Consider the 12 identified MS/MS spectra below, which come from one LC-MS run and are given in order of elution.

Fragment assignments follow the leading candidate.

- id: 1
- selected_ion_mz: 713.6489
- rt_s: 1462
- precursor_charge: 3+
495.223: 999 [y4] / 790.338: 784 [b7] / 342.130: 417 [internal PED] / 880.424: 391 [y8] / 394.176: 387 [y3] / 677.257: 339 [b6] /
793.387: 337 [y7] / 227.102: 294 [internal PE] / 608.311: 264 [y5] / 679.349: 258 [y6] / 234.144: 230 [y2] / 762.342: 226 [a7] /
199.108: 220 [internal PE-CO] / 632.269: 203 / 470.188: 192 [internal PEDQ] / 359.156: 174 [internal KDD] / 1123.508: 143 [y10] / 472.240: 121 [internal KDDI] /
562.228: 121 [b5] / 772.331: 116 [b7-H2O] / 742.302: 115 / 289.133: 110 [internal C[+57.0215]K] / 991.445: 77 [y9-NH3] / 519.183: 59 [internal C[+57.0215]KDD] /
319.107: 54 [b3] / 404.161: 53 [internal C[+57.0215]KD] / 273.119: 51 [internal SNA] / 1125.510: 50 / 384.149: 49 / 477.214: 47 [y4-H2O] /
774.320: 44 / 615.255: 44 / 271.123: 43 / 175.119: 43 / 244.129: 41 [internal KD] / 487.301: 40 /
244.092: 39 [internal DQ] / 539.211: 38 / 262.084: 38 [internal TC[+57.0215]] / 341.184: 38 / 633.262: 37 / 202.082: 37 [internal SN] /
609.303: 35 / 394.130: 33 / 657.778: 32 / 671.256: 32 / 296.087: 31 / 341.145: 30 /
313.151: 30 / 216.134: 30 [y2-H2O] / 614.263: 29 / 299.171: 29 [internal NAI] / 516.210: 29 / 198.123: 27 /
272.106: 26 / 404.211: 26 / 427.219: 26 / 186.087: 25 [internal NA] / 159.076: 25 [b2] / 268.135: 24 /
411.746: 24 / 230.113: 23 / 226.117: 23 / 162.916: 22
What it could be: {"SAC[+57.0215]KDDIPEDQSNAITC[+57.0215]SK": "99%"}
PTMs: carbamidomethylation on C3 and carbamidomethylation on C17; Chemical formula: C84H139N25O36S2; Calculated monoisotopic mass: 2137.9256 Da; Order not fixed by the main ion series: S1-A2, K4-D5, P8-E9, D10-Q11, S18-K19

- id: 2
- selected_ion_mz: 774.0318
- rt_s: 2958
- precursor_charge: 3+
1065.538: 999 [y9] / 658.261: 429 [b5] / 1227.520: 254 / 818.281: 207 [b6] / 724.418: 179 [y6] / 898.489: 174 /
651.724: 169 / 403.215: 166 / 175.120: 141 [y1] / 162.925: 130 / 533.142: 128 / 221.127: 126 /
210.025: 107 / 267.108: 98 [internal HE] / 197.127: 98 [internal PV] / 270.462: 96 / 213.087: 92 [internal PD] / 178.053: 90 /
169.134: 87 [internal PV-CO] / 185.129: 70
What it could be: {"ERC[+57.0215]PDC[+57.0215]PVQLPEDHEAVLR": "90%"}
PTMs: carbamidomethylation on C3 and carbamidomethylation on C6; Chemical formula: C96H154N30O33S2; Calculated monoisotopic mass: 2319.0736 Da; Order not fixed by the main ion series: E1-D5, P7-L10, P11-D13, H14-L18

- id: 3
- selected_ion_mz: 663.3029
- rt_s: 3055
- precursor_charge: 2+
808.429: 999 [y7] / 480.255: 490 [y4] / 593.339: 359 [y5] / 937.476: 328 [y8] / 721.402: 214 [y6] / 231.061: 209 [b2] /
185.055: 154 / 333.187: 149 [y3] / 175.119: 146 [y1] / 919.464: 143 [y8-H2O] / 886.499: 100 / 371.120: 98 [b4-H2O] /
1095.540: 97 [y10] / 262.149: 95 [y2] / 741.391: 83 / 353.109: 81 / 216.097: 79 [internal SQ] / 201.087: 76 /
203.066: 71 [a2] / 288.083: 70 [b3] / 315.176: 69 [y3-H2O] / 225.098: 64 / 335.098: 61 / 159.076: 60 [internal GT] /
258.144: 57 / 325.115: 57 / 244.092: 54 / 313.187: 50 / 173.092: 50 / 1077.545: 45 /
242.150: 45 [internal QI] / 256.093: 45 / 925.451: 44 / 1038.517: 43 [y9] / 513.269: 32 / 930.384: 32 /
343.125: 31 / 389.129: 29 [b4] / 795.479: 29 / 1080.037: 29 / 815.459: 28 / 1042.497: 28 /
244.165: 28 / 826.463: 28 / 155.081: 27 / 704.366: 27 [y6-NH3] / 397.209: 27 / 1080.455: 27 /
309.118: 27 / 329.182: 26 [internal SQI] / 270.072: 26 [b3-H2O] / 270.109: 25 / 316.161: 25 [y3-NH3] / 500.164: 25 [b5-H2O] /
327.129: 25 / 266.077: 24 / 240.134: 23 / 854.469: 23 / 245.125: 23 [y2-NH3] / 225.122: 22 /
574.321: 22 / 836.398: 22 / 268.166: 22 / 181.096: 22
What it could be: {"DDGTESQIFASR": "99%"}
PTMs: none; Chemical formula: C54H84N16O23; Calculated monoisotopic mass: 1324.5895 Da; Order not fixed by the main ion series: none

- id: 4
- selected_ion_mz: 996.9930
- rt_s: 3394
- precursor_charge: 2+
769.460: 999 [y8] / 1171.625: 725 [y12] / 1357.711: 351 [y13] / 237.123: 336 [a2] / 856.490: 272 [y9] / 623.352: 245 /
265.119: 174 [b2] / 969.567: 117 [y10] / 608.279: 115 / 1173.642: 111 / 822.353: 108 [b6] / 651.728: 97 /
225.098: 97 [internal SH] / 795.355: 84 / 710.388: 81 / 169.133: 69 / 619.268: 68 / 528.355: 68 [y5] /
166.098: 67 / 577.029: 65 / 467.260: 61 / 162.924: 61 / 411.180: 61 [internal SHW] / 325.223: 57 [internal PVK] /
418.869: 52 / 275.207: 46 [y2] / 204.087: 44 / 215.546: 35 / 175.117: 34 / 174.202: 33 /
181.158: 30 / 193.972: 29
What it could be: {"TYFSHWSDLSPGSGPVKK": "90%"}
PTMs: none; Chemical formula: C92H133N23O27; Calculated monoisotopic mass: 1991.9741 Da; Order not fixed by the main ion series: T1-Y2, F3-H5, S7-D8, P11-S13, G14-V16

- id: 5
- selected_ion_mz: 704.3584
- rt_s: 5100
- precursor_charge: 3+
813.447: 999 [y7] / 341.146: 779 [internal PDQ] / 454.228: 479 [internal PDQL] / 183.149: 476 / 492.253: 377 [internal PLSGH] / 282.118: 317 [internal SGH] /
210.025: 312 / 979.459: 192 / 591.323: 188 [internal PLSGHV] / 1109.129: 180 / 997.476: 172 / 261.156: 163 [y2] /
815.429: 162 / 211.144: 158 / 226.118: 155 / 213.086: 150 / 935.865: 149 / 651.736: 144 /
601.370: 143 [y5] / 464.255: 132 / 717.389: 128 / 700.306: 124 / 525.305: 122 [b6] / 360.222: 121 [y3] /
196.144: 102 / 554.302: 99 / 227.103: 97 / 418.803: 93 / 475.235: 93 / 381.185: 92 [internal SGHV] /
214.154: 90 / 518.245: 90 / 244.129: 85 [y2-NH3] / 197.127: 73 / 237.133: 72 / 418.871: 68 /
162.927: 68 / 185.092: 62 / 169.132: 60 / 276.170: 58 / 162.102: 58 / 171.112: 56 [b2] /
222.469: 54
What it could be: {"AVPLSGHVGFDSMPDQLVNK": "90%"}
PTMs: none; Chemical formula: C93H147N25O29S; Calculated monoisotopic mass: 2110.0517 Da; Order not fixed by the main ion series: A1-V2, P3-G6, H7-M13, P14-D15, Q16-L17, N19-K20

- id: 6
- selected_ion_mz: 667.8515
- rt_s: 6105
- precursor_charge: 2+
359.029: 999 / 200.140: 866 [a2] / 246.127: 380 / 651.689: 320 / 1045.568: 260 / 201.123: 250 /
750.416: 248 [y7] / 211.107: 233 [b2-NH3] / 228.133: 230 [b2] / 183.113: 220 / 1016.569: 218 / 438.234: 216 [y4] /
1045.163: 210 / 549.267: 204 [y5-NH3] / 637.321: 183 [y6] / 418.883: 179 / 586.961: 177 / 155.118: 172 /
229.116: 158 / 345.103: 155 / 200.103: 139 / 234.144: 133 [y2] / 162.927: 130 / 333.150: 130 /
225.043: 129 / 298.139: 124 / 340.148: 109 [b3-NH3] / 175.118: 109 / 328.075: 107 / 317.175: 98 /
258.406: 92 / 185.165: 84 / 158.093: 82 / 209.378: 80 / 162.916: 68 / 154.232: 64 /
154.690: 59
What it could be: {"NLEEVIAQGFSK": "90%"}
PTMs: none; Chemical formula: C59H95N15O20; Calculated monoisotopic mass: 1333.6878 Da; Order not fixed by the main ion series: N1-L2, E3-V5, A7-Q8, G9-F10, S11-K12

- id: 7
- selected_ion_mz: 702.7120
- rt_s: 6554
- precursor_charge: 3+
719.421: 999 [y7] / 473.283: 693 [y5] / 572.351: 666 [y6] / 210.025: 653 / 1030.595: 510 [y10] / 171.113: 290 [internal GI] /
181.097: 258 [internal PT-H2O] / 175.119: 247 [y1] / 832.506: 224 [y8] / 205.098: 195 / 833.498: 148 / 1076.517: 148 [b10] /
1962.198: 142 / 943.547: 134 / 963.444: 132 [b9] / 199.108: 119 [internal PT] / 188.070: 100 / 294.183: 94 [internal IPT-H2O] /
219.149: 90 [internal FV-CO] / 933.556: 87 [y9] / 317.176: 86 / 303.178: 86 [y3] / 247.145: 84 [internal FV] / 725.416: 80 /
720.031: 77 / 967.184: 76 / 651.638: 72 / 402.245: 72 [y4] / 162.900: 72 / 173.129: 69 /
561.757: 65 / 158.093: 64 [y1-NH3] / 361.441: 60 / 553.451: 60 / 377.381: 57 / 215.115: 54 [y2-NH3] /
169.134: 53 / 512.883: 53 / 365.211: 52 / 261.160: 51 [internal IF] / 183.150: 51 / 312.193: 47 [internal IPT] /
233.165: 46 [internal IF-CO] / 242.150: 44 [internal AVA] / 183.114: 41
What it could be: {"IKAEYEGDGIPTIFVAVAGR": "99%"}
PTMs: none; Chemical formula: C96H152N24O29; Calculated monoisotopic mass: 2105.1157 Da; Order not fixed by the main ion series: I1-G9, A18-G19

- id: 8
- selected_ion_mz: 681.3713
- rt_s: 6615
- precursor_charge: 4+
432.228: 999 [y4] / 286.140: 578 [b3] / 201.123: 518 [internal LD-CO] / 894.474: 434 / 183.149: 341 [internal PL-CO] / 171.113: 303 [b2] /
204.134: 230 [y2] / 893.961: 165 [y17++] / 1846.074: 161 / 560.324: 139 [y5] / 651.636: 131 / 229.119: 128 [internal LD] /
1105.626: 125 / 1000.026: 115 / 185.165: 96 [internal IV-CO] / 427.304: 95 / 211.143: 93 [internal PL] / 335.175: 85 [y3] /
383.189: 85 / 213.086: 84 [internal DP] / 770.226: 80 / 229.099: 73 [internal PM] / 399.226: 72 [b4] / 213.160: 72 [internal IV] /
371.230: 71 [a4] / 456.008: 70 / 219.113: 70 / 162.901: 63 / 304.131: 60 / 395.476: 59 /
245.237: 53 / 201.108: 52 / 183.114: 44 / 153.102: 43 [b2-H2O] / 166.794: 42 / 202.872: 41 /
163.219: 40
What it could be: {"GLDIVLDPLGGSDTHKGFNLLKPMGK": "90%"}
PTMs: none; Chemical formula: C122H200N32O36S; Calculated monoisotopic mass: 2721.4524 Da; Order not fixed by the main ion series: G1-L2, V5-L9, G10-L21, G25-K26

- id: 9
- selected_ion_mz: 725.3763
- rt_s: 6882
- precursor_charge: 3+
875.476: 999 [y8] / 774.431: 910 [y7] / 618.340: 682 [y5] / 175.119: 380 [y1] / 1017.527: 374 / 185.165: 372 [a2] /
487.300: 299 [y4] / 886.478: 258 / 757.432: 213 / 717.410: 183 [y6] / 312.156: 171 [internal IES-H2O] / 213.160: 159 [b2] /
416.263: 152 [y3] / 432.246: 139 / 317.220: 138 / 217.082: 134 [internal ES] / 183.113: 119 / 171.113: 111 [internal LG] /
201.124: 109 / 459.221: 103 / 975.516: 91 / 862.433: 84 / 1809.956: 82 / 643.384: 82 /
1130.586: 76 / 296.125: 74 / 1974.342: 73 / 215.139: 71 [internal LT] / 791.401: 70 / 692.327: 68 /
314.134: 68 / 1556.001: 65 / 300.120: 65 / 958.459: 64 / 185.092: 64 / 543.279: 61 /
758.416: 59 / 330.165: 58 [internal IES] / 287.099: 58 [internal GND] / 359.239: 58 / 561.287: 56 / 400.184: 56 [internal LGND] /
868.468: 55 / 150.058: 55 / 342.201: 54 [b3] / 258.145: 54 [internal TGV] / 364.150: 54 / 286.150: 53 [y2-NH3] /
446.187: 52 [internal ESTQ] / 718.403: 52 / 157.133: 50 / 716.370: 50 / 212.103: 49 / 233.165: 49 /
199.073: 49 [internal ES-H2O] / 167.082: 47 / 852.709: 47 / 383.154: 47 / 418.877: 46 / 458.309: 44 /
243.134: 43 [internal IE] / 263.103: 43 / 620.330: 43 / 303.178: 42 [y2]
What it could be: {"VIESTQELGNDLTGVMALQR": "99%"}
PTMs: none; Chemical formula: C91H156N26O33S; Calculated monoisotopic mass: 2173.1049 Da; Order not fixed by the main ion series: V1-I2, S4-L12

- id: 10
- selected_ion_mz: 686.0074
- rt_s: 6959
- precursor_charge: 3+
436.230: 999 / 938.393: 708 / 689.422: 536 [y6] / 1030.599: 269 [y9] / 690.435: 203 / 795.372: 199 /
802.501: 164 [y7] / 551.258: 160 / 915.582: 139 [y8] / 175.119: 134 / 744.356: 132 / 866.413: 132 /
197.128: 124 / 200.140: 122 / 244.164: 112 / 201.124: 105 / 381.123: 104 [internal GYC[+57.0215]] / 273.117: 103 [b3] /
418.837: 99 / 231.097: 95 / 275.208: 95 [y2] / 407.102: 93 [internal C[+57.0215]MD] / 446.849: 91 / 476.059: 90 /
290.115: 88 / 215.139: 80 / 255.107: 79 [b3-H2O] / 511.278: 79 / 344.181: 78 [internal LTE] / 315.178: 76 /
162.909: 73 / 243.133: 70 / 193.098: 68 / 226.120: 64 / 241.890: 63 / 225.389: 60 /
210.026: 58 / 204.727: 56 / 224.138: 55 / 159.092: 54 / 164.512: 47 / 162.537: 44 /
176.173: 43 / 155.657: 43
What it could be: {"GSQLEGYC[+57.0215]MDLLTELAKK": "90%"}
PTMs: carbamidomethylation on C8; Chemical formula: C88H146N22O30S2; Calculated monoisotopic mass: 2055.0017 Da; Order not fixed by the main ion series: G1-Q3, L4-M9, T13-A16

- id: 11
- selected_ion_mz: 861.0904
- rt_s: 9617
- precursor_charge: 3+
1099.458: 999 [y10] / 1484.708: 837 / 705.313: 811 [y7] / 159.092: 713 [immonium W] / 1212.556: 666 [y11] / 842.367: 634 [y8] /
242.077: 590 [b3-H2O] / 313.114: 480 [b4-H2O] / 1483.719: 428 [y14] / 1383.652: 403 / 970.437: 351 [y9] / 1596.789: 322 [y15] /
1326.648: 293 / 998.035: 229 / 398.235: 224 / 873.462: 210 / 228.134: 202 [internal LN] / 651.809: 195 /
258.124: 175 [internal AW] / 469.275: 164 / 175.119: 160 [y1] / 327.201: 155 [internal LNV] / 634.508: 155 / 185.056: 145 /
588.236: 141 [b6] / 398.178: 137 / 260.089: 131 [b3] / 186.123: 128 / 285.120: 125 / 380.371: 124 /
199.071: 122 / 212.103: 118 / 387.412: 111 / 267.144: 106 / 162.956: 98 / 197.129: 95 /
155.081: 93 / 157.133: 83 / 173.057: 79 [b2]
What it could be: {"GDSAWAALNVITGLLEQHGQGGAC[+57.0215]R": "90%"}
PTMs: carbamidomethylation on C24; Chemical formula: C109H173N35O36S; Calculated monoisotopic mass: 2580.2503 Da; Order not fixed by the main ion series: G1-D2, A4-A6, A7-V10, T12-L14, G19-C24

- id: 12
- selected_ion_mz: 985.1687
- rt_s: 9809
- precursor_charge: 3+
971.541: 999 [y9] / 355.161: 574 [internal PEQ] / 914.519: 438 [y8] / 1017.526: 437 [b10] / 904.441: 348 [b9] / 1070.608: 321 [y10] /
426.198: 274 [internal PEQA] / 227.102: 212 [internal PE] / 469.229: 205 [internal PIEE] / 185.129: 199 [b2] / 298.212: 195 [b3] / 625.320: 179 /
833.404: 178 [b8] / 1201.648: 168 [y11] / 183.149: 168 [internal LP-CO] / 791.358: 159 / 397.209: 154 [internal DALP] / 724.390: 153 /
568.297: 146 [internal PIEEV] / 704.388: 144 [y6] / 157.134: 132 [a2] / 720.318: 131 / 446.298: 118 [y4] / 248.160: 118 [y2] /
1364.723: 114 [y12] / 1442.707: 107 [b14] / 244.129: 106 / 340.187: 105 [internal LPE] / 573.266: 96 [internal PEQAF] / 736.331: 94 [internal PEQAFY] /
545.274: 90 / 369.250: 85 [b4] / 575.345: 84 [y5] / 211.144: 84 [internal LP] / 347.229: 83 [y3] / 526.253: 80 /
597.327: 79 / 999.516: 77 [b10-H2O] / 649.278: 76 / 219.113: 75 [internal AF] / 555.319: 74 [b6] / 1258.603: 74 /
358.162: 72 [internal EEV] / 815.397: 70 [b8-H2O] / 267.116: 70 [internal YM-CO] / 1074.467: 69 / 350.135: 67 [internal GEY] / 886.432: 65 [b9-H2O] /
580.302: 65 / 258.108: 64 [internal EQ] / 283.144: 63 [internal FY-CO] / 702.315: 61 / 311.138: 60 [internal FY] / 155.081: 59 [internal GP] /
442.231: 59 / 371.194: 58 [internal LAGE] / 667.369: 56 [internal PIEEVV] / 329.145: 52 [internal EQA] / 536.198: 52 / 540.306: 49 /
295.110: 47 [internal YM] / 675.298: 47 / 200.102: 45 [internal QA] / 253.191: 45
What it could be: {"AILAGEYDALPEQAFYMVGPIEEVVTK": "99%"}
PTMs: none; Chemical formula: C136H209N29O42S; Calculated monoisotopic mass: 2952.4831 Da; Order not fixed by the main ion series: A1-I2, G5-E6, Y7-D8, P11-A14, P20-I21, T26-K27

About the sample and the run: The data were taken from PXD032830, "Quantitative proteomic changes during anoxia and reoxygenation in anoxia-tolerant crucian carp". Tissue lysis, acetone precipitation, reduction and alkylation, trypsin digestion, ZipTip C18 cleanup; nano-LC on a 50 cm PepMap C18 column with a Q Exactive, data-dependent top-10 HCD, label-free quantification. Digestion protease: trypsin. Instrument used: Q Exactive.